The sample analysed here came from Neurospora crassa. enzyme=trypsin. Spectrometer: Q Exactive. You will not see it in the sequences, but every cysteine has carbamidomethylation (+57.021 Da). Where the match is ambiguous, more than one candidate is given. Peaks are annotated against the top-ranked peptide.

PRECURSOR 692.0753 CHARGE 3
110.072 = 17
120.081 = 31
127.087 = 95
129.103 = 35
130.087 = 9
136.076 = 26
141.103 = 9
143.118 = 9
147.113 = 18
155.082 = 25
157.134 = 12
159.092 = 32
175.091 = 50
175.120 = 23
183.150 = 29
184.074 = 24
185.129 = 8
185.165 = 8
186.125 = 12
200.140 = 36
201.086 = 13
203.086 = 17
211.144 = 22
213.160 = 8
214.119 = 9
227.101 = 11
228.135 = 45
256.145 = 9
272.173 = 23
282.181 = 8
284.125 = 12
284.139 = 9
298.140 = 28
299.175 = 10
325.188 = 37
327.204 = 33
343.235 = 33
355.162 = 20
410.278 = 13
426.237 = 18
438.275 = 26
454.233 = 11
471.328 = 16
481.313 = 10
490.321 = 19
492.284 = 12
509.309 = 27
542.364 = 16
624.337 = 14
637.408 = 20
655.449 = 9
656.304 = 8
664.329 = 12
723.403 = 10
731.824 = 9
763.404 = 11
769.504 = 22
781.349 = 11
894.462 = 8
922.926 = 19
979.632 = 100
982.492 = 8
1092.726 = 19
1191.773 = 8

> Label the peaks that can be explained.
- y1, 147.11
- y3, 343.24
- y4, 471.33
- y5, 542.36
- y6, 655.45
- y7, 769.50
- y9, 979.63
- y9 2+, 490.32
- y10, 1092.73
- y11, 1191.77
- b2, 203.09
- b7, 656.30
- b10, 982.49
- y1-H2O, 129.10
- y1-NH3, 130.09
- a2, 175.09
- int. GPE, 284.13
- int. PEA, 298.14
- int. PLN, 325.19
- int. VLN, 327.20
- int. GPEA, 355.16
- int. LAKP, 410.28
- int. LPLN, 438.28
- int. PLNLA, 509.31
- int. PEAVLN, 624.34
- int. PLNLAK, 637.41

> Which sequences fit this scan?
#1 AMGPEAVLNVLPLNLAKPVK (high)

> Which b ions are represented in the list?
b2, b7 and b10.

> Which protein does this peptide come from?
Ribosomal RNA-processing protein 12 (NCU01675, Q1K5H7), residues 448 to 467.